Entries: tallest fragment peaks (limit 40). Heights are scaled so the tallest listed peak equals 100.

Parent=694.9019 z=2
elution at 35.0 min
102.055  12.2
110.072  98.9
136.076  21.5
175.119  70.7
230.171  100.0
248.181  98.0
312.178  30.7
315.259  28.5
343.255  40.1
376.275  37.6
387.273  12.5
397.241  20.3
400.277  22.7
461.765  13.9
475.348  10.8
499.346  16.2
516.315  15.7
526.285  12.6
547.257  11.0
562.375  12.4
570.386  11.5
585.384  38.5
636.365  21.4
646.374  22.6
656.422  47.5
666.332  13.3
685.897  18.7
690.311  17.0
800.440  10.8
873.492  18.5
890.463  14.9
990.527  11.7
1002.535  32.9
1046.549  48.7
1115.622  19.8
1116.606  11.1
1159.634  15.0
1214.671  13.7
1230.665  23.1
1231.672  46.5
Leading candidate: [TMT6plex]-IGVASSEELVR
Confidence: 0.99
Theoretical neutral mass: 1387.7874 Da; Error: +1.3 ppm; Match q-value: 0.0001; Protein's organism: Rattus norvegicus; Observed mass: 1387.789 Da; Residues the ladder does not order: S5-E7
Assigned peaks:
  230.171 cleaved tag
  175.119 y1
  1046.549 y10
  343.255 b1
  1002.535 b8
  315.259 a1
  400.277 b2
  1115.622 b9
  685.897 precursor-18^2
  873.492 b7
  499.346 b3
  516.315 y4
  890.463 y8
  387.273 y3
  102.055 imm E
  570.386 b4

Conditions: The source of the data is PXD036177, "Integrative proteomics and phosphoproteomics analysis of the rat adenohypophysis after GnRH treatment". Sample species: Rattus norvegicus. Experimental condition: material: adenohypophysis; multiplexed conditions: negative control and GnRH (gonadorelin) treated. The enzyme used for digestion was trypsin. Fragmentation by HCD; spectra measured on Q Exactive HF.